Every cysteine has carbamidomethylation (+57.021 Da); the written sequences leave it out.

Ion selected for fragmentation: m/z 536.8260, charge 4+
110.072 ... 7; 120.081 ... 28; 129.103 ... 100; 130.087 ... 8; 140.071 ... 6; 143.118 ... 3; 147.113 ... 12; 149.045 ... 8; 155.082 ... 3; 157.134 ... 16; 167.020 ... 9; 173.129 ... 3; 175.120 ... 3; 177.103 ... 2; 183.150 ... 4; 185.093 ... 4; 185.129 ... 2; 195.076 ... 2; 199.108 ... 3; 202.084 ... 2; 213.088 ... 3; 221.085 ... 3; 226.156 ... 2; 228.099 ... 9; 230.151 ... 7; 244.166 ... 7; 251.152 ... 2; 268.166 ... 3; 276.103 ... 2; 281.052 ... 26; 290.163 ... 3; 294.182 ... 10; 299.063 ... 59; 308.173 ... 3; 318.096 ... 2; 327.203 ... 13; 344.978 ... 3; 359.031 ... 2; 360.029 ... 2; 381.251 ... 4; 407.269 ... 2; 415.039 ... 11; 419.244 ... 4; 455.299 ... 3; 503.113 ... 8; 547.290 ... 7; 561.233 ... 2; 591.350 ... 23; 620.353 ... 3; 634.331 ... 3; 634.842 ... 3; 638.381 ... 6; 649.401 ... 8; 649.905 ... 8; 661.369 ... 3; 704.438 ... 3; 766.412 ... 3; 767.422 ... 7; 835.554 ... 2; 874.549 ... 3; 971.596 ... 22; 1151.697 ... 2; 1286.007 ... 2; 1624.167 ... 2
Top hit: (+43.01)-LHLQALKPTKPGLLPSLFK (0.90)
Modifications: carbamylation on the N-terminus
Protein match: Protein Z-dependent protease inhibitor (SERPINA10, Q9UK55)
Protein positions: 128-146
Species: Homo sapiens
Neutral mass: 2143.275 Da
Order taken from the database: L1-K7, P8-K10, G12-L13, P15-S16
Ions assigned:
  110.07 imm. H
  120.08 imm. F
  129.10 a1
  130.09 y1-17
  147.11 y1
  155.08 int PG
  157.13 int AL-28
  185.09 int PS
  185.13 int AL
  199.11 int PT
  226.16 int KP
  230.15 int TK
  251.15 int HL
  268.17 int PGL
  294.18 y2
  327.20 int KPT
  381.25 int PGLL
  407.27 y3
  455.30 int KPTK
  591.35 y5
  649.40 y12^2
  649.91 y12^2+i
  704.44 y6
  874.55 y8
  971.60 y9

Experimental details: Derived from Homo sapiens. Dissociation method: HCD.